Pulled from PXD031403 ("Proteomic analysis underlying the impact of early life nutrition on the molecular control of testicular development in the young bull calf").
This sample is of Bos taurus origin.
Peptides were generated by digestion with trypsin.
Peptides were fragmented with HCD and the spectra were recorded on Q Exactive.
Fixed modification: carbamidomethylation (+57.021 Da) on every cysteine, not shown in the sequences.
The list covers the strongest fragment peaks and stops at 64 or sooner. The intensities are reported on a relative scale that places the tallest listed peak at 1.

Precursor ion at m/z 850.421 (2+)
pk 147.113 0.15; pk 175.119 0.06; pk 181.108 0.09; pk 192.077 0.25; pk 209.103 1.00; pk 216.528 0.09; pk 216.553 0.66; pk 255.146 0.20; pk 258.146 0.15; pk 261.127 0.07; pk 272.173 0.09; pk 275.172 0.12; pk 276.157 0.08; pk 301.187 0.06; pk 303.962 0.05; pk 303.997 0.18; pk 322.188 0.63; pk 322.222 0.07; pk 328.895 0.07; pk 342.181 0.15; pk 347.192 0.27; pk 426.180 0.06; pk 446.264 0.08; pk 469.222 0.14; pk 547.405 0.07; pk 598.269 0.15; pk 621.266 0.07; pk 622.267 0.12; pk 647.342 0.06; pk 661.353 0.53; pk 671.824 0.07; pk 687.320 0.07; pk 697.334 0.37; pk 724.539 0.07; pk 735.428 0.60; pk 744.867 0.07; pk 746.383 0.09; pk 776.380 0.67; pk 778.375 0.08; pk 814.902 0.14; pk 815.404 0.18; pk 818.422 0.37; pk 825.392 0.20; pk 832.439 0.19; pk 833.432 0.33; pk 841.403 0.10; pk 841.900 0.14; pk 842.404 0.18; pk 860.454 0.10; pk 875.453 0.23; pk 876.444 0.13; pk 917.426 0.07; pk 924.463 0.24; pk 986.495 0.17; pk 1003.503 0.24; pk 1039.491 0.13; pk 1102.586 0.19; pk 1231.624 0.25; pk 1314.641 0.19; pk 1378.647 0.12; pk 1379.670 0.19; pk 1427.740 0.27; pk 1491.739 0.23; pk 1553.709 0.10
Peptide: AHLM(+15.99)EVQVN(+0.98)GGTVAEK, 99%
Modifications: oxidation on M4 and deamidation on N9
Formula: C71H118N20O26S
Monoisotopic mass: 1698.8247 Da
Matched intensity: 63%
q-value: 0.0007
Protein's organism: Bos taurus
Neutral mass: 1698.827 Da
Residues the ladder does not order: G10-T12
Interpreted peaks: 147.11 (y1 +K), 276.16 (y2 +E), 347.19 (y3 +A), 446.26 (y4 +V), 661.35 (y7 +GGT), 776.38 (y8 +N(+0.98)), 875.45 (y9 +V), 1003.50 (y10 +Q), 1102.59 (y11 +V), 1231.62 (y12 +E), 1378.65 (y13 +M(+15.99)), 1491.74 (y14 +L), 746.38 (y14++), 814.90 (y15++ +H), 209.10 (b2 +AH), 322.19 (b3 +L), 469.22 (b4 +M(+15.99)), 598.27 (b5 +E), 697.33 (b6 +V), 825.39 (b7 +Q), 924.46 (b8 +V), 1039.49 (b9 +N(+0.98)), 1553.71 (b15), 258.15 (y2-H2O), 986.50 (y10-NH3), 1427.74 (y14-CH4SO), 181.11 (a2), 818.42 (prec-CH4SO++), 841.40 (prec-H2O++), 841.90 (prec-NH3++), 261.13 (internal-LM(+15.99)), 815.40 (y15++ iso1), 842.40 (prec-NH3++ iso1)